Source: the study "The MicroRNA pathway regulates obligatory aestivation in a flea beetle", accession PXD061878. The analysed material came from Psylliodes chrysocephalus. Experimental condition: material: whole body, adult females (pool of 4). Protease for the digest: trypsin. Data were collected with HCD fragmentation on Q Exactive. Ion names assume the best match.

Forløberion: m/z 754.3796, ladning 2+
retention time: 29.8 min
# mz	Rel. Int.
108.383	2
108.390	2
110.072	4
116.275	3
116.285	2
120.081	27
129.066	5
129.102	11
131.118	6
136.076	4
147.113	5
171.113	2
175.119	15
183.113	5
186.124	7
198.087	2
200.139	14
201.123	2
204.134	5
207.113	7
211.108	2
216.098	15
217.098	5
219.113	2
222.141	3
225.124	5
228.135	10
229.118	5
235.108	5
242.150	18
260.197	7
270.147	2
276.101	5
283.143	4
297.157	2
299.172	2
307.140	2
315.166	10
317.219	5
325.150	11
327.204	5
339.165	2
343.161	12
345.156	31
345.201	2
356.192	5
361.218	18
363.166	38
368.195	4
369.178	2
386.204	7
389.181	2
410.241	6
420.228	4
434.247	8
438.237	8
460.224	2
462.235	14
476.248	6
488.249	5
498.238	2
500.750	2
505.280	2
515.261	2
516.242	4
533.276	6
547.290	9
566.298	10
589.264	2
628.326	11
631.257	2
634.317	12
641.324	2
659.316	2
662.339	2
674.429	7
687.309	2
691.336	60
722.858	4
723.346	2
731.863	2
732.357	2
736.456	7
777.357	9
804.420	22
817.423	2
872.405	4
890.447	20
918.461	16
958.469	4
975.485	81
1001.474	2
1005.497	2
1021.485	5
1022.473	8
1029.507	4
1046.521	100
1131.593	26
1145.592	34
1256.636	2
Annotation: 120.081 Imm-F, 129.066 internal AG, 171.113 internal VA, 175.119 y1+, 198.087 internal SQ-H2O, 200.139 internal QV-CO, 207.113 a2+, 216.098 internal SQ, 217.098 b2-H2O+, 228.135 internal QV, 235.108 b2+, 297.157 internal SQV-H2O, 299.172 internal QVA, 315.166 internal SQV, 345.156 b3-H2O+, 356.192 internal QVAG, 361.218 y3+, 363.166 b3+, 386.204 internal SQVA, 462.235 b4+, 476.248 y4+, 488.249 y10++, 505.280 a5+, 515.261 b5-H2O+, 516.242 b5-NH3+, 533.276 b5+, 547.290 y5+, 628.326 y13-H2O++, 634.317 y6+, 687.309 b7-NH3+, 691.336 y7+, 804.420 y8+, 817.423 b8+, 918.461 y9+, 958.469 y10-NH3+, 975.485 y10+, 1029.507 y11-NH3+, 1046.521 y11+, 1145.592 y12+, 1256.636 y13-NH3+
Suggested sequence: FSQVAGNLGSADSVR 0.99
Modifications: none | Elemental formula: C63H102N20O23 | Precursor mass error: +1.3 ppm | Species: Psylliodes chrysocephalus | Residues whose order the peaks leave open: F1-S2, S13-V14